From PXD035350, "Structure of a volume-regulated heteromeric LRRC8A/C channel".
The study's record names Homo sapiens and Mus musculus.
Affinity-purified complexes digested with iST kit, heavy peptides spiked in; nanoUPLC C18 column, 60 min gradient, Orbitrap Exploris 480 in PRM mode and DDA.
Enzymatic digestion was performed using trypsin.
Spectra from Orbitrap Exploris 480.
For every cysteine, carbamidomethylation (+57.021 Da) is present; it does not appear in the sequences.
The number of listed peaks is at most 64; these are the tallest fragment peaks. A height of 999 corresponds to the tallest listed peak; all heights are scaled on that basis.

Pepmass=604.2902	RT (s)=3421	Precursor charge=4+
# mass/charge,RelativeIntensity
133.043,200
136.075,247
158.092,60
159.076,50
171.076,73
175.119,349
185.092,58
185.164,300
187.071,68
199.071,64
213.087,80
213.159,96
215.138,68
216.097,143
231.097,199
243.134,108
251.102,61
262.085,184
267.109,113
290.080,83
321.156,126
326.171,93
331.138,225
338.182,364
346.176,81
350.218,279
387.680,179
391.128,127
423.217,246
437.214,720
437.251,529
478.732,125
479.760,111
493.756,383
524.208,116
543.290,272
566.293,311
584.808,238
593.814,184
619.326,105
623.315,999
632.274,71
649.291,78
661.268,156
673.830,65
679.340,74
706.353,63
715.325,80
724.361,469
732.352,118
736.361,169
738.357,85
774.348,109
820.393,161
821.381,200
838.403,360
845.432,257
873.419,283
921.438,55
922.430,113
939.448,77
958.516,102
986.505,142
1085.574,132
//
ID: VLHEAEGHIVTCETNTGEVYR
Reliability: firm, 99%
Formula: C102H160N30O36S
Precursor error: -0.6 ppm
Share of listed intensity explained: 78%
Backbone bonds with an ion: 17 of 20
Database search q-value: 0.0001
Precursor neutral mass: 2413.132 Da
Stretches of unproven order: V1-L2, E4-E6
Fragment matches:
y1	175.12
y2	338.18
y3	437.25
y4	566.29
y5	623.32
y6	724.36
y7	838.40
y8	939.45
b2	213.16
b3	350.22
b6	679.34
b7	736.36
b8	873.42
b8^2	437.21
b9	986.51
b9^2	493.76
b10	1085.57
b10^2	543.29
b11^2	593.81
b12^2	673.83
b13^2	738.36
y1-17	158.09
y2-17	321.16
y6-18	706.35
y7-18	820.39
y7-17	821.38
y8-18	921.44
y8-17	922.43
b11-18^2	584.81
a2	185.16
a9	958.52
int(TG)	159.08
int(EG)	187.07
int(ET-18)	213.09
int(TN)	216.10
int(ET)	231.10
int(TC)	262.09
int(HE)	267.11
int(CE)	290.08
int(TCE)	391.13
immonium C(cam)	133.04
immonium Y	136.08